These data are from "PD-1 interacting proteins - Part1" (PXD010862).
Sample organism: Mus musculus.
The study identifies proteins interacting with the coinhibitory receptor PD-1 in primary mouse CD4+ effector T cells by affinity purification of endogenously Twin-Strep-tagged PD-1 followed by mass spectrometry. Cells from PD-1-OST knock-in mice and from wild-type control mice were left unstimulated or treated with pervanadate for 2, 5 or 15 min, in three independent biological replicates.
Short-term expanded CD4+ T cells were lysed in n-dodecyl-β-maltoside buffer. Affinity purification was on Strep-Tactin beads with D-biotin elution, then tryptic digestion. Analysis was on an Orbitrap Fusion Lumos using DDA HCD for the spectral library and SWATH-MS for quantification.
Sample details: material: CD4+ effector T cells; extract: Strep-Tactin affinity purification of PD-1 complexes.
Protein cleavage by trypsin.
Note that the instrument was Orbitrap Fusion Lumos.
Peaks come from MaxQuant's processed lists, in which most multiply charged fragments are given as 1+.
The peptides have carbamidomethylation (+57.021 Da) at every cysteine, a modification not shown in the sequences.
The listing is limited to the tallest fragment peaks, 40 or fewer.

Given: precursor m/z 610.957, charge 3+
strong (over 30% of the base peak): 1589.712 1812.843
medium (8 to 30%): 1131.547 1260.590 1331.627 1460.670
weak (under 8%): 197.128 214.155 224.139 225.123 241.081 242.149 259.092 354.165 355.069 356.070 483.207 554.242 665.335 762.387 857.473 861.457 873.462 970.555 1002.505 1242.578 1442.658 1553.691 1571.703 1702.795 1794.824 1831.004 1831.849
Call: QLEEAEEEAQRANASR, probability 99%
Modified residues: none; Formula: C72H119N25O31; Calculated monoisotopic mass: 1829.8504 Da; Backbone bonds with an ion: 8 of 15; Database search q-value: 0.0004; Source protein: Myosin-9 (Myh9, Q8VDD5); Location: 1878-1893; Precursor neutral mass: 1829.849 Da; Order not fixed by the main ion series: A9-R16
Interpreted peaks: 214.155 a2, 224.139 b2-18, 225.123 b2-17, 241.081 int EE-18, 242.149 b2, 259.092 int EE, 354.165 b3-17, 483.207 b4-17, 554.242 b5-17, 873.462 y8, 1002.505 y9, 1131.547 y10, 1242.578 y11-18, 1260.590 y11, 1331.627 y12, 1442.658 y13-18, 1460.670 y13, 1571.703 y14-18, 1589.712 y14, 1702.795 y15